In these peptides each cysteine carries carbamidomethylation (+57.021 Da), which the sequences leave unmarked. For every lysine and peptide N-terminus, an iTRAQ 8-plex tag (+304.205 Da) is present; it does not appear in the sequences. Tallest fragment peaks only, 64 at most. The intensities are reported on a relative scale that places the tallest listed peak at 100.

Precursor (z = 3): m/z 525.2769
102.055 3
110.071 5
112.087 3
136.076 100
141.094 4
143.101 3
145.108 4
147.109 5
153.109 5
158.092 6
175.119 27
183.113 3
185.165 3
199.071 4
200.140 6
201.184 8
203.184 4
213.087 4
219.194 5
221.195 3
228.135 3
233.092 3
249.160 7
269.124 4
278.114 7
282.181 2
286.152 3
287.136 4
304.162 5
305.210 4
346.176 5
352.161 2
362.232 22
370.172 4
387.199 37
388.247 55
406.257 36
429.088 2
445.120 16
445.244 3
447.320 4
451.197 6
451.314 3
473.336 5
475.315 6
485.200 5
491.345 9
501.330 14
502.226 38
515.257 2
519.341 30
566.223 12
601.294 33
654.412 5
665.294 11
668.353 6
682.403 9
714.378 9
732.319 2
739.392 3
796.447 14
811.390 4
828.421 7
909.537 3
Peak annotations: imm. E 102.055, imm. R-NH3 112.087, imm. Y 136.076, y1-NH3 158.092, y1 175.119, NL-CO internal 200.140, NL internal 228.135, YN internal 278.114, y2-H2O 286.152, y2-NH3 287.136, y2 304.162, whole tag 305.210, y3-CH4SO 387.199, b1 406.257, y3 451.197, a2 491.345, b2-H2O 501.330, y4-CH4SO 502.226, b2 519.341, y4 566.223, y5-CH4SO 601.294, a3 654.412, y5 665.294, b3 682.403, y6-CH4SO 714.378, b4 796.447, y7-CH4SO 828.421, b5 909.537
Interpretation: TIYNLVDM(+15.99)ER (confidence 0.99)
Mass error: -2.3 ppm | Explained intensity: 66% | Backbone bonds with an ion: 9 of 9 | Protein: Integrator complex subunit 13 (Ints13, A0A8I5ZWB2) | Observed mass: 1572.809 Da

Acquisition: Organism(s): Rattus rattus. Protease used: trypsin. MS2 spectra: HCD, acquired on LTQ Orbitrap Velos.